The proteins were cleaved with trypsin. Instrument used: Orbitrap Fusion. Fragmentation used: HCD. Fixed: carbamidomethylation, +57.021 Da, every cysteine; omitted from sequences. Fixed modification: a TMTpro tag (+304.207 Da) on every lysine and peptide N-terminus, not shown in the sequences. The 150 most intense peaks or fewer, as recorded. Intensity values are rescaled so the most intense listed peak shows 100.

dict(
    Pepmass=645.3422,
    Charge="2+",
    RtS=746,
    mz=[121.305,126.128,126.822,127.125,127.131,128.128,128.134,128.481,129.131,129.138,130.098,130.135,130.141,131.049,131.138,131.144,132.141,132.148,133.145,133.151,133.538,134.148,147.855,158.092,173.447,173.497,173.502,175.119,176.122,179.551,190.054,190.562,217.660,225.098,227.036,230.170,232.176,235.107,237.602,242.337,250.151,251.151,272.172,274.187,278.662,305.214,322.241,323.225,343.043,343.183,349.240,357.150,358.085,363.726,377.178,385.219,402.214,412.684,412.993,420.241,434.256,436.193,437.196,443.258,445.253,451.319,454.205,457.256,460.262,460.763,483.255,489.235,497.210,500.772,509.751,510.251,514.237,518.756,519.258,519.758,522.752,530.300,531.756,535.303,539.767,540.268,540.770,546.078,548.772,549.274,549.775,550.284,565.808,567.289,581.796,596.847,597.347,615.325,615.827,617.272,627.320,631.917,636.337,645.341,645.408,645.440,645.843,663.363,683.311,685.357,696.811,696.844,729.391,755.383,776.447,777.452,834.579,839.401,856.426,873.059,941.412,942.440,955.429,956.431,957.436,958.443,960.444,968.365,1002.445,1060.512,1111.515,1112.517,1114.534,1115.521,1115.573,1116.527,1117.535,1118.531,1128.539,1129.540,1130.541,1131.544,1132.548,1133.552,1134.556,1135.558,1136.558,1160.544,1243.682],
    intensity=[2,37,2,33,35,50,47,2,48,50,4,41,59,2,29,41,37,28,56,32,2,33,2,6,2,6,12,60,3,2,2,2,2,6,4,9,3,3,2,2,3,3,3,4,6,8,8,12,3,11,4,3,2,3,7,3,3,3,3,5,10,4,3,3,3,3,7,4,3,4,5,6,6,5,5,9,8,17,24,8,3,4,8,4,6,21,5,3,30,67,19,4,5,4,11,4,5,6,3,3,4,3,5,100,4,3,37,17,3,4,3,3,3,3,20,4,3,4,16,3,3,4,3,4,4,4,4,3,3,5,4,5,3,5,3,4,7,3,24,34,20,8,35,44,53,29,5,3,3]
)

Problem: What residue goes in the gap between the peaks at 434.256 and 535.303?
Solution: gap=101.047; residue=threonine (T); residue mass=101.048

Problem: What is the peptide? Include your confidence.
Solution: {"ETQLHSDR": "99%"}

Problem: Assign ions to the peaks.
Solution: reporter = 126.128, reporter = 127.125, reporter = 127.131, reporter = 128.128, reporter = 128.134, reporter = 129.131, reporter = 129.138, reporter = 130.135, reporter = 130.141, reporter = 131.138, reporter = 131.144, reporter = 132.141, reporter = 132.148, reporter = 133.145, reporter = 133.151, reporter = 134.148, y1-NH3 = 158.092, y1 = 175.119, y1 isotope = 176.122, intact tag = 305.214, y3 = 377.178, b1 = 434.256, b5++ = 457.256, y4-NH3 = 497.210, b6++ = 500.772, y4 = 514.237, b2 = 535.303, y5 = 627.320, precursor-H2O++ = 636.337, precursor++ = 645.341, precursor++ isotope = 645.843, b3 = 663.363, y6 = 755.383, b4 = 776.447, b4 isotope = 777.452, y7-NH3 = 839.401, y7 = 856.426, b7 = 1115.573

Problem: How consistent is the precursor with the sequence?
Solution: The calculated m/z comes out at 645.3421, for an error of +0.2 ppm.

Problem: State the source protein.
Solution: Spectrin repeat containing nuclear envelope protein 1 (Syne1, A0ABK0LEP2), residues 6662 to 6669 (shared; other genes: 1).

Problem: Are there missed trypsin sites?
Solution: No missed cleavages.